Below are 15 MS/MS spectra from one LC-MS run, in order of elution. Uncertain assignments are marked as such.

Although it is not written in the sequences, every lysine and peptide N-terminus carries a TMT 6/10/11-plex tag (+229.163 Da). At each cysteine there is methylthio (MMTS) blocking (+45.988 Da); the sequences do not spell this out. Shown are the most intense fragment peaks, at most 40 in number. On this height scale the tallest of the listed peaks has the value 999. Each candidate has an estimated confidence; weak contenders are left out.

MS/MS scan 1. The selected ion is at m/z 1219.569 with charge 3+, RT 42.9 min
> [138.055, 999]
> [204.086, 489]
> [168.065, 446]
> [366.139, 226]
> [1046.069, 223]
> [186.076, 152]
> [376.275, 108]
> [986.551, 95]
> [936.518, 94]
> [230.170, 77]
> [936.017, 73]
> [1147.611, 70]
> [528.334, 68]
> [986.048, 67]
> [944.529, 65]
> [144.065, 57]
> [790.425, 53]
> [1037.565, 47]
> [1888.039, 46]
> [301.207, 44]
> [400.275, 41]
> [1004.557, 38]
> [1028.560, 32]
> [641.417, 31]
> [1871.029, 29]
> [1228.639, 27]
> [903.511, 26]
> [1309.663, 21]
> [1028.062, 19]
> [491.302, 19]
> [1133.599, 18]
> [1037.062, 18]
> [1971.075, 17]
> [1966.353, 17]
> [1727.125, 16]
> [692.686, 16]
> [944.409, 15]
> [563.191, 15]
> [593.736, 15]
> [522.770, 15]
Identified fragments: y1 +K = 376.275, y2 +D = 491.302, y5 +GNQ = 790.425, y6 +L = 903.511, y7 +T = 1004.557, y8 +E = 1133.599, b1 +A = 301.207, b2 +V = 400.275, b3 +Q = 528.334, b4 +L = 641.417, y7-H2O = 986.551, ox HexNAc fragment = 138.055, ox HexNAc fragment = 144.065, ox HexNAc-2H2O = 168.065, ox HexNAc-H2O = 186.076, ox HexNAc = 204.086, ox HexHexNAc = 366.139, Y0^2+ = 944.529, Y1^2+ = 1046.069, Y2^2+ = 1147.611, Y3^2+ = 1228.639, Y4^2+ = 1309.663, Y0 = 1888.039, intact tag = 230.170
Potential peptides: {"AVQLNETLGNQDK, glycosylated (about 1769 Da of glycan, composition uncertain)": 0.90}

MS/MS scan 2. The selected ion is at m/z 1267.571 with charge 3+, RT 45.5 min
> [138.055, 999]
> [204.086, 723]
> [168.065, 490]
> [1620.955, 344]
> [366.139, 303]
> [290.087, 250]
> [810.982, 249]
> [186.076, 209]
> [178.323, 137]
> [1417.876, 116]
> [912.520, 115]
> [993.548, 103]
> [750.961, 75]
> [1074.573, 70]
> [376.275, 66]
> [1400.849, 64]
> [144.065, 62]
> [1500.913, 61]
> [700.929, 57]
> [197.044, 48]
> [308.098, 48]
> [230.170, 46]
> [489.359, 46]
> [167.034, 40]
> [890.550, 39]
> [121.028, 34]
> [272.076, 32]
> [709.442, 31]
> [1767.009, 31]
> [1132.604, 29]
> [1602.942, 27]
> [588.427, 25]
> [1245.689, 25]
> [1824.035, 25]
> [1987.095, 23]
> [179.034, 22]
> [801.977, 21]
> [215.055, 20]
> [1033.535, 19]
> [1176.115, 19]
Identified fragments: y1 +K = 376.275, y2 +L = 489.359, y3 +V = 588.427, y6 +SSQ = 890.550, ox HexNAc fragment = 138.055, ox HexNAc fragment = 144.065, ox HexNAc-2H2O = 168.065, ox HexNAc-H2O = 186.076, ox HexNAc = 204.086, ox NeuGc-H2O = 290.087, ox NeuGc = 308.098, ox HexHexNAc = 366.139, Y0^2+ = 709.442, Y1^2+ = 810.982, Y2^2+ = 912.520, Y3^2+ = 993.548, Y4^2+ = 1074.573, Y0 = 1417.876, Y1 = 1620.955, Y1+Fuc = 1767.009, Y2 = 1824.035, intact tag = 230.170
Potential peptides: {"AN[Glycan:HexNAc4Hex5Fuc1NeuGc2]LSSQVLK": 0.90}

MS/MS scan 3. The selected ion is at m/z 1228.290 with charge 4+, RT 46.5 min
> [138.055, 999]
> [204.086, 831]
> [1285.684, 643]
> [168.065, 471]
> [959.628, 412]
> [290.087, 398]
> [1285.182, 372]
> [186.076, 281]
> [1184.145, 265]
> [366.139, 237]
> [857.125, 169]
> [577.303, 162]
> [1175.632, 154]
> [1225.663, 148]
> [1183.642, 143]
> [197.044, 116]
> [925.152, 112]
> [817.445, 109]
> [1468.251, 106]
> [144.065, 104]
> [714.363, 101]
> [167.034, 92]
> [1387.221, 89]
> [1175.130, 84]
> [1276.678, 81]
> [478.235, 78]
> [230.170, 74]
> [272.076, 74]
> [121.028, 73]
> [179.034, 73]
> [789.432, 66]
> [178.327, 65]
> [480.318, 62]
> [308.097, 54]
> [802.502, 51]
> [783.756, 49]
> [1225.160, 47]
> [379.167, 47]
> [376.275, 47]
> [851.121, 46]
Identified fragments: y1 +K = 376.275, y4 +PEK = 959.628, y4^2+ = 480.318, b1 +C = 379.167, b2 +V = 478.235, b3 +V = 577.303, b4 +H = 714.363, ox HexNAc fragment = 138.055, ox HexNAc fragment = 144.065, ox HexNAc-2H2O = 168.065, ox HexNAc-H2O = 186.076, ox HexNAc = 204.086, ox NeuGc-H2O = 290.087, ox NeuGc = 308.097, ox HexHexNAc = 366.139, Y0^3+ = 789.432, Y1^3+ = 857.125, Y0^2+ = 1183.642, Y1^2+ = 1285.182, intact tag = 230.170, Y0^2+ iso1 = 1184.145, Y1^2+ iso1 = 1285.684
Potential peptides: {"CVVHYEN[Glycan:HexNAc4Hex5NeuGc3]STVPEKK": 0.90}

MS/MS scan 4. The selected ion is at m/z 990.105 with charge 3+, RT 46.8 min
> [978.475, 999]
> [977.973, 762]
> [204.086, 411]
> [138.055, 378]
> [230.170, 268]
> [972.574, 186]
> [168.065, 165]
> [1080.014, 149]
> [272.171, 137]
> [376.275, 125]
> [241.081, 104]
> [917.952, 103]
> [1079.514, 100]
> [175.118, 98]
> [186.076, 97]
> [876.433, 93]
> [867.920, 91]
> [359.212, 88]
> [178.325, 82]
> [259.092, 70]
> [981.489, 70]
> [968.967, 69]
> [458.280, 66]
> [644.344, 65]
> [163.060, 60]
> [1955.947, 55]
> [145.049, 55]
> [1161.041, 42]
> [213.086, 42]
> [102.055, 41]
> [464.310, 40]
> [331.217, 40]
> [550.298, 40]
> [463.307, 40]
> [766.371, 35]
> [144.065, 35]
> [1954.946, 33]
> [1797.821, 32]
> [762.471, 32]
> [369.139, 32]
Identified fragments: y1 +R = 175.118, y4 +EVF = 550.298, y6 +SE = 766.371, b1 +E = 359.212, b2 +V = 458.280, b4 +GE = 644.344, a1 = 331.217, ox HexNAc fragment = 138.055, ox HexNAc fragment = 144.065, ox HexNAc-2H2O = 168.065, ox HexNAc-H2O = 186.076, ox HexNAc = 204.086, Y0^2+ = 876.433, Y1^2+ = 977.973, Y2^2+ = 1079.514, Y1 = 1954.946, int(EE-H2O) = 241.081, int(EE) = 259.092, immonium E = 102.055, intact tag = 230.170, Y1^2+ iso1 = 978.475, Y2^2+ iso1 = 1080.014, Y1 iso1 = 1955.947
Potential peptides: {"EVGEEN[Glycan:HexNAc2Hex5]VSEEVFR": 0.90}

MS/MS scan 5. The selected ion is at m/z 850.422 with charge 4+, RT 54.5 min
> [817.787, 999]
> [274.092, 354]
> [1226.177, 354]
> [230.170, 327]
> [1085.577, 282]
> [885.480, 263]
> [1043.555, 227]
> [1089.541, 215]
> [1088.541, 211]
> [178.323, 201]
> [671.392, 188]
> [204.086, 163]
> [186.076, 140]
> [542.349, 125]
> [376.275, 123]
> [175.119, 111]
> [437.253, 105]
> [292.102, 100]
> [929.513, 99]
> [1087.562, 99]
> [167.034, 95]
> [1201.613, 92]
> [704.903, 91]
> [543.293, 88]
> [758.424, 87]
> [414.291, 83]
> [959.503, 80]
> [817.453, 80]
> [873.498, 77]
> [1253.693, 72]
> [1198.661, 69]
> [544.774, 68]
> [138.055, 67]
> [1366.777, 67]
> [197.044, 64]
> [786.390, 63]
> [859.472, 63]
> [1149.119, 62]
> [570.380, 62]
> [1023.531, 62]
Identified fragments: y1 +R = 175.119, y5 = 873.498, y5^2+ = 437.253, y7 +PD = 1085.577, y7^2+ = 543.293, y8 +L = 1198.661, y10^2+ +PL = 704.903, b3 +VLQ = 570.380, b6 +TEE = 929.513, b7 +N = 1043.555, b9 +PL = 1253.693, b10 +L = 1366.777, ox HexNAc fragment = 138.055, ox HexNAc-H2O = 186.076, ox HexNAc = 204.086, ox NeuAc-H2O = 274.092, ox NeuAc = 292.102, Y0^3+ = 817.787, Y1^3+ = 885.480, Y0^2+ = 1226.177, intact tag = 230.170
Potential peptides: {"VLQT[Glycan:O-HexNAc1Hex1NeuAc2]EENPLLPDEKPDR": 0.90}

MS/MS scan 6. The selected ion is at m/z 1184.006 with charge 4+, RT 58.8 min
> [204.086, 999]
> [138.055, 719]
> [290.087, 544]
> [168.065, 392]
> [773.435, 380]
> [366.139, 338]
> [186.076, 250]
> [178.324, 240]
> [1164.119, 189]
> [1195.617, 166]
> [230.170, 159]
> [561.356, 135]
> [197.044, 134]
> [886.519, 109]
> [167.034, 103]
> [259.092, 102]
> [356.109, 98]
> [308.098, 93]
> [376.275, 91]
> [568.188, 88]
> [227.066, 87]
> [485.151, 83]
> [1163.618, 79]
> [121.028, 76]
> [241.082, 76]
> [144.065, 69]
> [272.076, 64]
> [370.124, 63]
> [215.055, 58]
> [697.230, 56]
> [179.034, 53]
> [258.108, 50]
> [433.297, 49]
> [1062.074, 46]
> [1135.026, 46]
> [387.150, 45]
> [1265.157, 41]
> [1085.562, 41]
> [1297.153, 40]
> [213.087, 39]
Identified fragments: y1 +K = 376.275, y2 +G = 433.297, y3 +Q = 561.356, y5 +PD = 773.435, y6 +L = 886.519, ox HexNAc fragment = 138.055, ox HexNAc fragment = 144.065, ox HexNAc-2H2O = 168.065, ox HexNAc-H2O = 186.076, ox HexNAc = 204.086, ox NeuGc-H2O = 290.087, ox NeuGc = 308.098, ox HexHexNAc = 366.139, Y1^2+ = 1195.617, Y2^2+ = 1297.153, int(PD) = 213.087, intact tag = 230.170
Potential peptides: {"YTGN[Glycan:HexNAc4Hex5NeuGc3]ASAM[Oxidation]FILPDQGK selected as M+2": 0.90}

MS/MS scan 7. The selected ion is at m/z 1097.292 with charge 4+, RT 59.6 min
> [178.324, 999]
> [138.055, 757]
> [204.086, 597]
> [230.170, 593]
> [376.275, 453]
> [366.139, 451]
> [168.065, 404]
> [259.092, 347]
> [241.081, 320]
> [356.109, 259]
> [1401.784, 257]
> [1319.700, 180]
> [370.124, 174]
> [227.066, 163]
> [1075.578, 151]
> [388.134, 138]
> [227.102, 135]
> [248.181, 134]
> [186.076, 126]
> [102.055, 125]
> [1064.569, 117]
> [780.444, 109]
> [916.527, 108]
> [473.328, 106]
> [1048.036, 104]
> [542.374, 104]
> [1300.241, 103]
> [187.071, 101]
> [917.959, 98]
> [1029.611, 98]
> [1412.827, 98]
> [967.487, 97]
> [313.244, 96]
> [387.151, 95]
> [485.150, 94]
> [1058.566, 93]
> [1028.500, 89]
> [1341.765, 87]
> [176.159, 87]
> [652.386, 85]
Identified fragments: no ion series assigned
Potential peptides: unknown

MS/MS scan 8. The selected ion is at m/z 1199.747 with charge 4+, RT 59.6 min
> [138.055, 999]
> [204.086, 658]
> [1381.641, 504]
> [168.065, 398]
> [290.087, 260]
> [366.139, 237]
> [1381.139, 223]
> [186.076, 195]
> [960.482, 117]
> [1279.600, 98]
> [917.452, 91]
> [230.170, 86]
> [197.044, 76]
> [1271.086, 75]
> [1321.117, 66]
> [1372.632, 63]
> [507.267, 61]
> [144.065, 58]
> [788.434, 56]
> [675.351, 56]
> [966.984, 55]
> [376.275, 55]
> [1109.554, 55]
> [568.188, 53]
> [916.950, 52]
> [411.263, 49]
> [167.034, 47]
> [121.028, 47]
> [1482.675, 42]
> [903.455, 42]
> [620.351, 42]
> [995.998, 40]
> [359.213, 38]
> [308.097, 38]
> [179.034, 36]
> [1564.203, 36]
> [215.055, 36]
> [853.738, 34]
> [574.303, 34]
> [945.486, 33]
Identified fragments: y4 = 507.267, y5 +L = 620.351, y8 +STH = 945.486, b1 +E = 359.213, b3 +SQ = 574.303, b4 +T = 675.351, b5 +I = 788.434, b7 +GD = 960.482, ox HexNAc fragment = 138.055, ox HexNAc fragment = 144.065, ox HexNAc-2H2O = 168.065, ox HexNAc-H2O = 186.076, ox HexNAc = 204.086, ox NeuGc-H2O = 290.087, ox NeuGc = 308.097, ox HexHexNAc = 366.139, Y0^2+ = 1279.600, Y1^2+ = 1381.139, Y2^2+ = 1482.675, intact tag = 230.170, Y1^2+ iso1 = 1381.641
Potential peptides: {"ESQTIGDQCVYN[Glycan:HexNAc4Hex5NeuGc2]STHLGFQR selected as M+1": 0.90}

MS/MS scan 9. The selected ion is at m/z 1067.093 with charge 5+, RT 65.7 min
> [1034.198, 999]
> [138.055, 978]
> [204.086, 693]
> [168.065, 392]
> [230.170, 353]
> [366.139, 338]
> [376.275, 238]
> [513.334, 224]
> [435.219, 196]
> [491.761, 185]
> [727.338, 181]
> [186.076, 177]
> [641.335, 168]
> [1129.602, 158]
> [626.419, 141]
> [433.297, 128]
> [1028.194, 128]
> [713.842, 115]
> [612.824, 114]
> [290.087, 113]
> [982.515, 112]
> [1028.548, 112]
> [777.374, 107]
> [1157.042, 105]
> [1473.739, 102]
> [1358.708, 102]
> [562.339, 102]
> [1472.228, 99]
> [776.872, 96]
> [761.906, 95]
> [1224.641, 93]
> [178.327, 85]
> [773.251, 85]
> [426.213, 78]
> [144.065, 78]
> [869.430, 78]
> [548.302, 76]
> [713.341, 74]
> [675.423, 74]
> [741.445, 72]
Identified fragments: no ion series assigned
Potential peptides: no peptide assigned

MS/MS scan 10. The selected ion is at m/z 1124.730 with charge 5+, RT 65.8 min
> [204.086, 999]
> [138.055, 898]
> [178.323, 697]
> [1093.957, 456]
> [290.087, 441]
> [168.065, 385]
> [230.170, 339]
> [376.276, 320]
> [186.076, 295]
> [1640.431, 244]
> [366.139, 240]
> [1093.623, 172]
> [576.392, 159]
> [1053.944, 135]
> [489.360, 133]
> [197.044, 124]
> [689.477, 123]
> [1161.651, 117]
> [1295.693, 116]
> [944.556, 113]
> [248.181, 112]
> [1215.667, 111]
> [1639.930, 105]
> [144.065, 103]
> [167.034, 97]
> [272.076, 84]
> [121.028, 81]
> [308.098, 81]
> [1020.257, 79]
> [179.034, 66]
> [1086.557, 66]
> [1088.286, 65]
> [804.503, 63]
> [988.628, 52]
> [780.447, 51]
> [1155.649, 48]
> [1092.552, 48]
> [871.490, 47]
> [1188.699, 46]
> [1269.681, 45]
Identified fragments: no ion series assigned
Potential peptides: no confident match

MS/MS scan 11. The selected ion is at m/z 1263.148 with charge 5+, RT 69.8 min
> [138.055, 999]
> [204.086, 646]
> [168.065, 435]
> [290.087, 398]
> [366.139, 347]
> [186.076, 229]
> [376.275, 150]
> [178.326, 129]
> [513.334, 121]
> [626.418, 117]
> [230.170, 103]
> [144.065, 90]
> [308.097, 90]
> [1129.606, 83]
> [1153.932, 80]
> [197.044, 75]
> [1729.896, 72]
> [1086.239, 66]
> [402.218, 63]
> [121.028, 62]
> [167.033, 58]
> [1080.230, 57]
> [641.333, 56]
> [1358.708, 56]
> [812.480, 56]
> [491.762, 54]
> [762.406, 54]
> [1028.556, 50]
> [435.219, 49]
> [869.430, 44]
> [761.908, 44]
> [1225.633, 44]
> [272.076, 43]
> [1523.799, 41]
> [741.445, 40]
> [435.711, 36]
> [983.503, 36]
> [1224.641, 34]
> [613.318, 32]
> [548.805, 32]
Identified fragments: no ion series assigned
Potential peptides: no peptide assigned

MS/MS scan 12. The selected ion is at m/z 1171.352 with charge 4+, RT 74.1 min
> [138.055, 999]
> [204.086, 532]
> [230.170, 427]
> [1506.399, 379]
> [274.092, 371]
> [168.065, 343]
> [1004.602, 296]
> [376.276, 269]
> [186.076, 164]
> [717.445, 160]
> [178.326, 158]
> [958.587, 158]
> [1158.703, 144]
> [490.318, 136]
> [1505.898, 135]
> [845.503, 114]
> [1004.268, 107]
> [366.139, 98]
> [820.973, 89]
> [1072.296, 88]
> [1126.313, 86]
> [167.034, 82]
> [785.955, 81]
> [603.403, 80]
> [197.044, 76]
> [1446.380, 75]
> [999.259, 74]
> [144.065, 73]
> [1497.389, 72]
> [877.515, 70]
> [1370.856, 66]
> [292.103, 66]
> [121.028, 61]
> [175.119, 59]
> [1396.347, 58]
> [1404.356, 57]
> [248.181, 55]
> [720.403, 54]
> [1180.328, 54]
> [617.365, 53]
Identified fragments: y1 +K = 376.276, y2 +N = 490.318, y3 +L = 603.403, y4 +N = 717.445, y5 +Q = 845.503, y6 +L = 958.587, y8 +SL = 1158.703, y10 +LV = 1370.856, ox HexNAc fragment = 138.055, ox HexNAc fragment = 144.065, ox HexNAc-2H2O = 168.065, ox HexNAc-H2O = 186.076, ox HexNAc = 204.086, ox NeuAc-H2O = 274.092, ox NeuAc = 292.103, ox HexHexNAc = 366.139, Y1^3+ = 1004.268, Y0^2+ = 1404.356, Y1^2+ = 1505.898, intact tag = 230.170, Y1^3+ iso1 = 1004.602, Y1^2+ iso1 = 1506.399
Potential peptides: {"ISKIN[Glycan:HexNAc3Hex6NeuAc1]NTHALVSLLQNLNK selected as M+2": 0.90}

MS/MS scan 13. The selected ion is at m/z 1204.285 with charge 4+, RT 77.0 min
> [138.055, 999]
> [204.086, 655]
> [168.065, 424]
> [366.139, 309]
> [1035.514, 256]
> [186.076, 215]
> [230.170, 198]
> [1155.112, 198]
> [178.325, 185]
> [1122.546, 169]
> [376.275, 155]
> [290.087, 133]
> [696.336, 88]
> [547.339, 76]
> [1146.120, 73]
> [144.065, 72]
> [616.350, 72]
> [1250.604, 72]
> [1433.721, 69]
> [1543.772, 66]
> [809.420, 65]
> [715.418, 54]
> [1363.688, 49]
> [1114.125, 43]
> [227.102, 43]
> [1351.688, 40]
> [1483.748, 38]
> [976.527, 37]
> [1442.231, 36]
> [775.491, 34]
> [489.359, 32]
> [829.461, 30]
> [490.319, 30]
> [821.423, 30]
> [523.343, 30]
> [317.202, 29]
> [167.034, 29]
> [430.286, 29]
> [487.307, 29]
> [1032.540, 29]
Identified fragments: y1 +K = 376.275, y2 +N = 490.319, y3 +G = 547.339, y4 +C = 696.336, y5 +L = 809.420, y7 +PE = 1035.514, y8 +S = 1122.546, y9 +Q = 1250.604, y10 +L = 1363.688, b1 +S = 317.202, b2 +L = 430.286, b3 +G = 487.307, b4 +E = 616.350, b5 +V = 715.418, b6 +N = 829.461, b7 +F = 976.527, ox HexNAc fragment = 138.055, ox HexNAc fragment = 144.065, ox HexNAc-2H2O = 168.065, ox HexNAc-H2O = 186.076, ox HexNAc = 204.086, ox NeuGc-H2O = 290.087, ox HexHexNAc = 366.139, Y0^2+ = 1442.231, Y1^2+ = 1543.772, int(PE) = 227.102, intact tag = 230.170
Potential peptides: {"SLGEVN[Glycan:HexNAc4Hex5NeuGc1]FTATAEALQSPELCGNK selected as M+1": 0.90}

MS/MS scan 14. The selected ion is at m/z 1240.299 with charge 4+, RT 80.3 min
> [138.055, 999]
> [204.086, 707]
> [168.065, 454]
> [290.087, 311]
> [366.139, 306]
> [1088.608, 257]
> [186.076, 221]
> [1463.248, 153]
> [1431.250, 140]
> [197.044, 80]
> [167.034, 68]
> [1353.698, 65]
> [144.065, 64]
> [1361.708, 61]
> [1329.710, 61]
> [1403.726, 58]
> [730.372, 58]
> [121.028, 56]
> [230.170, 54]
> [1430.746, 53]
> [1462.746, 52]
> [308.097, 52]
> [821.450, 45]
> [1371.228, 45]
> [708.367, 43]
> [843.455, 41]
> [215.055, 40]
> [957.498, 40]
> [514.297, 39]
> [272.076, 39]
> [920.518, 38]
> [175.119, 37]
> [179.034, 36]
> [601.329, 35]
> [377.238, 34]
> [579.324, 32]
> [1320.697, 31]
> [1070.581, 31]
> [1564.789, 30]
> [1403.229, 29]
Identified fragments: no ion series assigned
Potential peptides: no reliable match

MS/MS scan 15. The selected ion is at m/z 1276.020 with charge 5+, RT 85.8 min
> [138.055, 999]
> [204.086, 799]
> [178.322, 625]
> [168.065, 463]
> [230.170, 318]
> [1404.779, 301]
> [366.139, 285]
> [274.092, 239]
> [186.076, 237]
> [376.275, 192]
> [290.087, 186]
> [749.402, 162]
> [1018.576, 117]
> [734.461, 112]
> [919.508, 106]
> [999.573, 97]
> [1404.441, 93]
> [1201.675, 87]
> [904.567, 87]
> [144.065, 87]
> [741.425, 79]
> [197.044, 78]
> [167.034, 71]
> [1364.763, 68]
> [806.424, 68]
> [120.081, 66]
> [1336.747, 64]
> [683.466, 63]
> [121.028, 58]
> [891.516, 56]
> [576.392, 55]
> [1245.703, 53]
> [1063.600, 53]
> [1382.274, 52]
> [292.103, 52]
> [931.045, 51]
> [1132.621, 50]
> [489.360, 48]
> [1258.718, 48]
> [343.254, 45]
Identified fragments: y1 +K = 376.275, y2 +L = 489.360, y3 +S = 576.392, y5 +SA = 734.461, y7 +AV = 904.567, y13^2+ = 931.045, y14^2+ +H = 999.573, y15^2+ +Q = 1063.600, y17^2+ +YL = 1201.675, y20^2+ +TFI = 1382.274, b1 +L = 343.254, b5 = 749.402, b6 +G = 806.424, b7 +L = 919.508, b8 +V = 1018.576, b9 +N = 1132.621, b10 +L = 1245.703, a7 = 891.516, ox HexNAc fragment = 138.055, ox HexNAc fragment = 144.065, ox HexNAc-2H2O = 168.065, ox HexNAc-H2O = 186.076, ox HexNAc = 204.086, ox NeuAc-H2O = 274.092, ox NeuAc = 292.103, ox HexHexNAc = 366.139, Y0^3+ = 1336.747, Y1^3+ = 1404.441, immonium F = 120.081, intact tag = 230.170, Y1^3+ iso1 = 1404.779
Potential peptides: {"LGSFDGLVNLTFIYLQHNQLKEDAVSASLK with an N-glycan of about 2368 Da, composition not settled": 0.90}

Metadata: The origin of the sample is Mus musculus. Experimental condition: strain: C57BL/6J; material: quadriceps muscle; extract: TiO2 phosphopeptide enrichment (acetyl-lysine flow-through); sex: female; mixed groups: young, aged, aged + Corylin, pooled reference. Proteolysis: trypsin. MS instrument: Orbitrap Fusion Lumos.